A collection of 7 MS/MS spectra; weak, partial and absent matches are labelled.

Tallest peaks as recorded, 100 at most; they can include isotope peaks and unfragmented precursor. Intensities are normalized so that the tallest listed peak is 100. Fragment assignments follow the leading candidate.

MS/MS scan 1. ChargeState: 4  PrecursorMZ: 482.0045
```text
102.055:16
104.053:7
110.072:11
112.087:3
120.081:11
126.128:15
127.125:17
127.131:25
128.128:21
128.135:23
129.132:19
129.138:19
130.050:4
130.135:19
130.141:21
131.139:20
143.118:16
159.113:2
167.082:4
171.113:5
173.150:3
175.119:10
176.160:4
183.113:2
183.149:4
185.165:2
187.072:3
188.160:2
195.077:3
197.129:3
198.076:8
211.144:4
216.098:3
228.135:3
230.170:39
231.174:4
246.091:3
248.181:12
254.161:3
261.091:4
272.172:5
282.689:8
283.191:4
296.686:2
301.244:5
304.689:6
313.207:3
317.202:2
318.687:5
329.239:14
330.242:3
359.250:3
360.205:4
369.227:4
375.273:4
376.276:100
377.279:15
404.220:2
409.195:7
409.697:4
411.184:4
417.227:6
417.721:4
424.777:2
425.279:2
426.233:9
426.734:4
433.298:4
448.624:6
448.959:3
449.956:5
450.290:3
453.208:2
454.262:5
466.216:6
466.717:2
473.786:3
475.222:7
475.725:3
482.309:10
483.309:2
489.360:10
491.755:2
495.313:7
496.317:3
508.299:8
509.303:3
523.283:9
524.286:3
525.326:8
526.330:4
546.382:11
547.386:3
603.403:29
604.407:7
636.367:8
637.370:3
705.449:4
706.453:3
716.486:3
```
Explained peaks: 102.055 -> imm(E), 104.053 -> imm(M), 110.072 -> imm(H), 126.128 -> reporter, 127.125 -> reporter, 127.131 -> reporter, 128.128 -> reporter, 128.135 -> reporter, 129.132 -> reporter, 129.138 -> reporter, 130.135 -> reporter, 130.141 -> reporter, 131.139 -> reporter, 143.118 -> int IG-CO, 171.113 -> int IG, 216.098 -> int TN, 228.135 -> int IGG, 230.170 -> intact tag, 231.174 -> intact tag M+1, 246.091 -> int NM, 261.091 -> int ME, 317.202 -> b1, 318.687 -> b4-H3PO4^2+, 359.250 -> y1-NH3, 376.276 -> y1, 377.279 -> y1 M+1, 409.195 -> b5-H2O^2+, 409.697 -> b5-H2O^2+ M+1, 426.233 -> b6-H3PO4^2+, 426.734 -> b6-H3PO4^2+ M+1, 454.262 -> b2, 466.216 -> b6-H2O^2+, 466.717 -> b6-H2O^2+ M+1, 475.222 -> b6^2+, 475.725 -> b6^2+ M+1, 489.360 -> y2, 491.755 -> b7-H3PO4^2+, 523.283 -> b3-H3PO4, 524.286 -> b3-H3PO4 M+1, 546.382 -> y3, 547.386 -> y3 M+1, 603.403 -> y4, 604.407 -> y4 M+1, 636.367 -> b4-H3PO4, 637.370 -> b4-H3PO4 M+1, 716.486 -> y5
Putative peptide: (tmt)-SHS(ph)ITNMEIGGLK(tmt), highly likely
Modifications: a TMT 6/10/11-plex tag on the N-terminus, phosphorylation on S3 and a TMT 6/10/11-plex tag on K13
Protein's organism: Homo sapiens

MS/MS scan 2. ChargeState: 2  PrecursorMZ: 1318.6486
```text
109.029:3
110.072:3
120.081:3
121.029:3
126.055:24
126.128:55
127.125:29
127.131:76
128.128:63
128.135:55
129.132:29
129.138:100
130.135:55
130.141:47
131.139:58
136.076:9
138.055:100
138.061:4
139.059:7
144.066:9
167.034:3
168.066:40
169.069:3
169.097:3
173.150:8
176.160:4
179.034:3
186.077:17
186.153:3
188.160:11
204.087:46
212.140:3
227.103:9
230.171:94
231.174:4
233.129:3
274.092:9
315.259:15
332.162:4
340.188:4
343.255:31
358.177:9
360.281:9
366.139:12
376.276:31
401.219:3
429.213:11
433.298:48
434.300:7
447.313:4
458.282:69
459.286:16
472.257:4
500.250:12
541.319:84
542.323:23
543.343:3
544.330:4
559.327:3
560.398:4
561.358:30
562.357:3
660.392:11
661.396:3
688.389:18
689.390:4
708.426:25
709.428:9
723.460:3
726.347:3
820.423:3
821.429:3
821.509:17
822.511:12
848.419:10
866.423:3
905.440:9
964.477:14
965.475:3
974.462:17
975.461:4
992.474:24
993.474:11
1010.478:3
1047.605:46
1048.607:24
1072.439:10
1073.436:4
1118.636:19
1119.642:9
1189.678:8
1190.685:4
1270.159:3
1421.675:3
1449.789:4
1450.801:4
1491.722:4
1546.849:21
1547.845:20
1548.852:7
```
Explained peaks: 120.081 -> imm(F), 126.128 -> reporter, 127.125 -> reporter, 127.131 -> reporter, 128.128 -> reporter, 128.135 -> reporter, 129.132 -> reporter, 129.138 -> reporter, 130.135 -> reporter, 130.141 -> reporter, 131.139 -> reporter, 136.076 -> imm(Y), 169.097 -> int AP, 227.103 -> int PE, 230.171 -> intact tag, 231.174 -> intact tag M+1, 315.259 -> a1, 332.162 -> int PYA, 340.188 -> int PEL, 343.255 -> b1, 358.177 -> int PPY, 376.276 -> y1, 429.213 -> int PPYA, 433.298 -> y2, 434.300 -> y2 M+1, 458.282 -> b2, 459.286 -> b2 M+1, 500.250 -> int PPYAA, 541.319 -> b3-H3PO4, 542.323 -> b3-H3PO4 M+1, 543.343 -> y3-H2O, 544.330 -> y3-NH3, 561.358 -> y3, 562.357 -> y3 M+1, 688.389 -> b4-H3PO4, 689.390 -> b4-H3PO4 M+1, 708.426 -> y4, 709.428 -> y4 M+1, 821.509 -> y5, 822.511 -> y5 M+1, 848.419 -> b5-H3PO4, 905.440 -> b6-H3PO4, 992.474 -> b7-H3PO4, 993.474 -> b7-H3PO4 M+1, 1047.605 -> y7, 1048.607 -> y7 M+1, 1072.439 -> b7-H2O, 1073.436 -> b7-H2O M+1, 1118.636 -> y8, 1119.642 -> y8 M+1, 1189.678 -> y9, 1190.685 -> y9 M+1, 1449.789 -> y11, 1450.801 -> y11 M+1, 1491.722 -> b12-H3PO4, 1546.849 -> y12, 1547.845 -> y12 M+1, 1548.852 -> y12 M+2
Putative peptide: (tmt)-LDT(ph)FC(cam)GSPPYAAPELFQGK(tmt), highly likely; else (tmt)-LDTFC(cam)GS(ph)PPYAAPELFQGK(tmt), less likely
Modifications: a TMT 6/10/11-plex tag on the N-terminus, phosphorylation on T3, carbamidomethylation on C5 and a TMT 6/10/11-plex tag on K19

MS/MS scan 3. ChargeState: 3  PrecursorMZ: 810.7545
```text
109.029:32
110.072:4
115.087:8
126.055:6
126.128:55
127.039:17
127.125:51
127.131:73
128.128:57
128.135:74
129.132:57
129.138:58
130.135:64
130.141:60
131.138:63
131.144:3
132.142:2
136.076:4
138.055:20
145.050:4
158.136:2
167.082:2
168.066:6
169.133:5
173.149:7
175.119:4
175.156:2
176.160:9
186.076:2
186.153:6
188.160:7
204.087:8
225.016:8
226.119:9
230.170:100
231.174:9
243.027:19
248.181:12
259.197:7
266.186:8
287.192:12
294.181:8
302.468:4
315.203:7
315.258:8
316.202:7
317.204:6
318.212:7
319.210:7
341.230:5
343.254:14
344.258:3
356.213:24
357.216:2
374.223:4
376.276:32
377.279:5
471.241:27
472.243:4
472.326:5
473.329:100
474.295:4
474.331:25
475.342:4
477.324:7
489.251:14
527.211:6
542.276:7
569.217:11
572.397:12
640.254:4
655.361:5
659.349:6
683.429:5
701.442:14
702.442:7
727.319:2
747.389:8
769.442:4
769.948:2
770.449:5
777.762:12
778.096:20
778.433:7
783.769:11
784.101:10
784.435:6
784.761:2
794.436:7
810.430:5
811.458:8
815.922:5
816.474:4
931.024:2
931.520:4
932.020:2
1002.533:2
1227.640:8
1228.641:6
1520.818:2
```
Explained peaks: 126.128 -> reporter, 127.125 -> reporter, 127.131 -> reporter, 128.128 -> reporter, 128.135 -> reporter, 129.132 -> reporter, 129.138 -> reporter, 130.135 -> reporter, 130.141 -> reporter, 131.138 -> reporter, 131.144 -> reporter, 132.142 -> reporter M+1, 230.170 -> intact tag, 231.174 -> intact tag M+1, 259.197 -> a1, 287.192 -> b1, 294.181 -> int PPV, 341.230 -> int ALR, 356.213 -> b2-H3PO4, 357.216 -> b2-H3PO4 M+1, 376.276 -> y1, 377.279 -> y1 M+1, 471.241 -> b3-H3PO4, 472.243 -> b3-H3PO4 M+1, 473.329 -> y2, 474.331 -> y2 M+1, 475.342 -> y2 M+2, 527.211 -> int PQGED, 542.276 -> b4-H3PO4, 569.217 -> b3, 572.397 -> y3, 640.254 -> b4, 655.361 -> b5-H3PO4, 683.429 -> y4-H2O, 701.442 -> y4, 702.442 -> y4 M+1, 777.762 -> precursor-H3PO4^3+, 778.096 -> precursor-H3PO4^3+ M+1, 778.433 -> precursor-H3PO4^3+ M+2, 810.430 -> precursor^3+, 815.922 -> b14-H3PO4^2+, 816.474 -> y5, 931.024 -> y15^2+, 931.520 -> y15^2+ M+1, 932.020 -> y15^2+ M+2, 1002.533 -> y7, 1227.640 -> y9, 1228.641 -> y9 M+1, 1520.818 -> y12
Putative peptide: (tmt)-GS(ph)DALRPPVPQGEDEVPK(tmt) with an M+1 precursor, almost certain
Modifications: a TMT 6/10/11-plex tag on the N-terminus, phosphorylation on S2 and a TMT 6/10/11-plex tag on K18
Protein's organism: Homo sapiens

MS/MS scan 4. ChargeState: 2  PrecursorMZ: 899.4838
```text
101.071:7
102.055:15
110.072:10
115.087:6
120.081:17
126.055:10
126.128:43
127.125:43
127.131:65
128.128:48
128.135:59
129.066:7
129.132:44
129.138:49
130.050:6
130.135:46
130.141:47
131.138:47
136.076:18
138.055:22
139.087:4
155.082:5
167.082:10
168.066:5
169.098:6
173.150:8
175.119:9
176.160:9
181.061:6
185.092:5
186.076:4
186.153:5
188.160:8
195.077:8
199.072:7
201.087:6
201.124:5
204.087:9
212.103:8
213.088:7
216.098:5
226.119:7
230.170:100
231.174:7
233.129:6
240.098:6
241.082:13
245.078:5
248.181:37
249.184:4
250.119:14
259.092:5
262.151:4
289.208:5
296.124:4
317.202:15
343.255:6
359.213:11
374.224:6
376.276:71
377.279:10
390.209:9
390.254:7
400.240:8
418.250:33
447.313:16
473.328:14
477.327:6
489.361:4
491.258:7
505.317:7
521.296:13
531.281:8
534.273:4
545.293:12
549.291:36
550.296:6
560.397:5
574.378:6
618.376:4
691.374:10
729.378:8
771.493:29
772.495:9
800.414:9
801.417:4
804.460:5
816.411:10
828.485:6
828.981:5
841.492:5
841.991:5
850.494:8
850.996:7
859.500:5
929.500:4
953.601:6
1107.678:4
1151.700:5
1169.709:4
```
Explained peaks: 126.128 -> reporter, 127.125 -> reporter, 127.131 -> reporter, 128.128 -> reporter, 128.135 -> reporter, 129.132 -> reporter, 129.138 -> reporter, 130.135 -> reporter, 130.141 -> reporter, 131.138 -> reporter, 230.170 -> intact tag, 231.174 -> intact tag M+1, 289.208 -> a1, 317.202 -> b1, 376.276 -> y1, 377.279 -> y1 M+1, 390.254 -> a2, 400.240 -> b2-H2O, 418.250 -> b2, 447.313 -> y2, 521.296 -> a3, 531.281 -> b3-H2O, 549.291 -> b3, 550.296 -> b3 M+1, 560.397 -> y3, 729.378 -> b5-H2O, 771.493 -> y5, 772.495 -> y5 M+1, 816.411 -> b6-H3PO4, 850.494 -> precursor-H3PO4^2+, 850.996 -> precursor-H3PO4^2+ M+1, 929.500 -> b7-H3PO4, 953.601 -> y7-H3PO4, 1151.700 -> y9-H3PO4
Putative peptide: (tmt)-STMPTS(ph)LPNLAK(tmt), more likely than not; else (tmt)-STMPT(ph)SLPNLAK(tmt), less likely
Protein's organism: Homo sapiens

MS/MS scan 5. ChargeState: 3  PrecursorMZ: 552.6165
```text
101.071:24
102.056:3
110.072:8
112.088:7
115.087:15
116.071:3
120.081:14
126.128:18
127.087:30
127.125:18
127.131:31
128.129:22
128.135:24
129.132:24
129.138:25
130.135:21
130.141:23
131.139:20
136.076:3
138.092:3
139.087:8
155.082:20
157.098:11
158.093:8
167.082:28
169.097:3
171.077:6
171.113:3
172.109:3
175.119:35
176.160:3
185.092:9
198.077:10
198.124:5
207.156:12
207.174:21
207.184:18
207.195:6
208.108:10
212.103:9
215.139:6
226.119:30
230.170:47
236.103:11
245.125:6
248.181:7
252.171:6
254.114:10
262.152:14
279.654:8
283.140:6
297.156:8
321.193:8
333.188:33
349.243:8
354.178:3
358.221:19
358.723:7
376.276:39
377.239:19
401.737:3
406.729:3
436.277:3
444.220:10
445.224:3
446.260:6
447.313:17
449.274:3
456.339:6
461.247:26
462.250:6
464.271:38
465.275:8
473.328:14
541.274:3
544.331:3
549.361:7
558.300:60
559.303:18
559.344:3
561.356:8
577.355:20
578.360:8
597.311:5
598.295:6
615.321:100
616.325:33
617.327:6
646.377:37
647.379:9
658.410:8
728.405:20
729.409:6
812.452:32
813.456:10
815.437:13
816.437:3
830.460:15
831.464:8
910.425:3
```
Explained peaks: 101.071 -> imm(Q), 112.088 -> imm(R-NH3), 120.081 -> imm(F), 126.128 -> reporter, 127.087 -> int GP-CO, 127.125 -> reporter, 127.131 -> reporter, 128.129 -> reporter, 128.135 -> reporter, 129.132 -> reporter, 129.138 -> reporter, 130.135 -> reporter, 130.141 -> reporter, 131.139 -> reporter, 155.082 -> int GP, 157.098 -> int PS-CO, 158.093 -> y1-NH3, 167.082 -> int PS-H2O, 171.113 -> int LG, 175.119 -> y1, 185.092 -> int PS, 198.124 -> int PQ-CO, 226.119 -> int PQ, 230.170 -> intact tag, 245.125 -> y2-NH3, 262.152 -> y2, 279.654 -> y5^2+, 283.140 -> int GPQ, 297.156 -> int PQA, 333.188 -> y3, 349.243 -> a1, 354.178 -> int GPQA, 377.239 -> b1, 436.277 -> a2, 444.220 -> y4-NH3, 445.224 -> y4-NH3 M+1, 446.260 -> b2-H2O, 461.247 -> y4, 462.250 -> y4 M+1, 464.271 -> b2, 465.275 -> b2 M+1, 541.274 -> y5-NH3, 549.361 -> a3, 558.300 -> y5, 559.303 -> y5 M+1, 559.344 -> b3-H2O, 577.355 -> b3, 578.360 -> b3 M+1, 597.311 -> y6-H2O, 598.295 -> y6-NH3, 615.321 -> y6, 616.325 -> y6 M+1, 617.327 -> y6 M+2, 646.377 -> b4-H3PO4, 647.379 -> b4-H3PO4 M+1, 728.405 -> y7, 729.409 -> y7 M+1, 815.437 -> y8, 816.437 -> y8 M+1, 830.460 -> b6-H3PO4, 831.464 -> b6-H3PO4 M+1, 910.425 -> b6-H2O
Putative peptide: (tmt)-FSLS(ph)PSLGPQASR, almost certain
Modifications: a TMT 6/10/11-plex tag on the N-terminus and phosphorylation on S4
Protein's organism: Homo sapiens

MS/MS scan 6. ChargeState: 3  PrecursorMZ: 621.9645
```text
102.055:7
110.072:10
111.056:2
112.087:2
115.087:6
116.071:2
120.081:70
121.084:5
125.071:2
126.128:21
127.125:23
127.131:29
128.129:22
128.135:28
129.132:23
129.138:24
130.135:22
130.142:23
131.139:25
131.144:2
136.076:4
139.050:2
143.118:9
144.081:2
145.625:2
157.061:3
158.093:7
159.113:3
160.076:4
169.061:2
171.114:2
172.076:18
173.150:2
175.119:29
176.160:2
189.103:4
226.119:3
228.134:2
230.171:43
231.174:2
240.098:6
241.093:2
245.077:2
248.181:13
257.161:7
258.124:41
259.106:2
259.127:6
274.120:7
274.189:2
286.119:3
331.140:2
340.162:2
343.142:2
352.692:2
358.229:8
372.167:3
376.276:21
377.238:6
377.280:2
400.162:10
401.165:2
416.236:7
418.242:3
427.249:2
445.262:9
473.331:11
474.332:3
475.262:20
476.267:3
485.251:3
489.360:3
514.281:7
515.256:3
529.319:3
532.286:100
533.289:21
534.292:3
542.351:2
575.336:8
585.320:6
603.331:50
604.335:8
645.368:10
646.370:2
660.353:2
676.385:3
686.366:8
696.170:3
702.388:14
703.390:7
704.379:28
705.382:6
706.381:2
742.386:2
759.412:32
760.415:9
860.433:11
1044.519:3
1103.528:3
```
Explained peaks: 112.087 -> imm(R-NH3), 120.081 -> imm(F), 121.084 -> imm(F) M+1, 126.128 -> reporter, 127.125 -> reporter, 127.131 -> reporter, 128.129 -> reporter, 128.135 -> reporter, 129.132 -> reporter, 129.138 -> reporter, 130.135 -> reporter, 130.142 -> reporter, 131.139 -> reporter, 131.144 -> reporter, 143.118 -> int GL-CO, 158.093 -> y1-NH3, 171.114 -> int GL, 175.119 -> y1, 228.134 -> int GGL, 230.171 -> intact tag, 231.174 -> intact tag M+1, 257.161 -> y2-NH3, 259.106 -> int GGGS, 274.189 -> y2, 358.229 -> b1, 418.242 -> y4, 427.249 -> b2-H2O, 445.262 -> b2, 475.262 -> y5, 476.267 -> y5 M+1, 514.281 -> b3-H2O, 575.336 -> a4, 585.320 -> b4-H2O, 603.331 -> b4, 604.335 -> b4 M+1, 645.368 -> y7, 646.370 -> y7 M+1, 676.385 -> a5, 686.366 -> b5-H2O, 702.388 -> y8, 703.390 -> y8 M+1, 704.379 -> b5, 705.382 -> b5 M+1, 706.381 -> b5 M+2, 742.386 -> y9-NH3, 759.412 -> y9, 760.415 -> y9 M+1, 860.433 -> b7-H3PO4
Putative peptide: (tmt)-QSSATSS(ph)FGGLGGGSVR, about even; else (tmt)-QSSATS(ph)SFGGLGGGSVR, about even
Protein's organism: Homo sapiens

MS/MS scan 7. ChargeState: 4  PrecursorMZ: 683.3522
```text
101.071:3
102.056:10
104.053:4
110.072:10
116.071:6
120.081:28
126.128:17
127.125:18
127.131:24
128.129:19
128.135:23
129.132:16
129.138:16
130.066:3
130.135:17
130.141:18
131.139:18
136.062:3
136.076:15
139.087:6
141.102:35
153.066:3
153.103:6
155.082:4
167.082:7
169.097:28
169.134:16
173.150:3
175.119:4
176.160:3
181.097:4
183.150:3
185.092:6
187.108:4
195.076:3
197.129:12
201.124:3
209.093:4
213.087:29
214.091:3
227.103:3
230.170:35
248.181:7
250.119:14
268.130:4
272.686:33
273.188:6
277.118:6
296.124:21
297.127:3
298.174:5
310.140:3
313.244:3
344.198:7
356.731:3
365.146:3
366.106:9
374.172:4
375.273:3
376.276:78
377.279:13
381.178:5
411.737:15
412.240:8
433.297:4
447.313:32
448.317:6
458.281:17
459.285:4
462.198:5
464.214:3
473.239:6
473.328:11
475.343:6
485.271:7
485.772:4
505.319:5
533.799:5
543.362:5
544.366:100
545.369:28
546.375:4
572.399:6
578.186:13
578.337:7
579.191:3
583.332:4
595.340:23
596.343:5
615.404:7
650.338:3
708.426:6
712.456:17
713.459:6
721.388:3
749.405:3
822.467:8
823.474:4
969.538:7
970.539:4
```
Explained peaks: 102.056 -> imm(E), 110.072 -> imm(H), 120.081 -> imm(F), 126.128 -> reporter, 127.125 -> reporter, 127.131 -> reporter, 128.129 -> reporter, 128.135 -> reporter, 129.132 -> reporter, 129.138 -> reporter, 130.135 -> reporter, 130.141 -> reporter, 131.139 -> reporter, 141.102 -> int PA-CO, 167.082 -> int PS-H2O, 169.097 -> int PA, 169.134 -> int PV-CO, 185.092 -> int PS, 197.129 -> int PV, 209.093 -> int EP-H2O, 213.087 -> int PD, 214.091 -> int PD M+1, 227.103 -> int EP, 230.170 -> intact tag, 272.686 -> y3^2+, 273.188 -> y3^2+ M+1, 277.118 -> int FE, 298.174 -> b3^2+, 310.140 -> int PDP, 344.198 -> int FPV, 356.731 -> y5^2+, 366.106 -> int PST(ph), 374.172 -> int FEP, 376.276 -> y1, 377.279 -> y1 M+1, 381.178 -> int PDPA, 411.737 -> b5^2+, 412.240 -> b5^2+ M+1, 447.313 -> y2, 448.317 -> y2 M+1, 458.281 -> b2, 459.285 -> b2 M+1, 473.239 -> int PVFE, 485.271 -> b6^2+, 485.772 -> b6^2+ M+1, 533.799 -> b7^2+, 544.366 -> y3, 545.369 -> y3 M+1, 546.375 -> y3 M+2, 578.186 -> int PST(ph)PD, 579.191 -> int PST(ph)PD M+1, 583.332 -> b8^2+, 595.340 -> b3, 596.343 -> b3 M+1, 615.404 -> y4, 708.426 -> b4, 712.456 -> y5, 713.459 -> y5 M+1, 721.388 -> b10^2+, 822.467 -> b5, 823.474 -> b5 M+1, 969.538 -> b6, 970.539 -> b6 M+1
Putative peptide: (tmt)-LDHINFPVFEPST(ph)PDPAPAK(tmt), more likely than not; else (tmt)-LDHINFPVFEPS(ph)TPDPAPAK(tmt), less likely
Protein's organism: Homo sapiens

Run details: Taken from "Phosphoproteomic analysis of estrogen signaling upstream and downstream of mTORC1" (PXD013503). Sample species: Homo sapiens. Instrument: Q Exactive.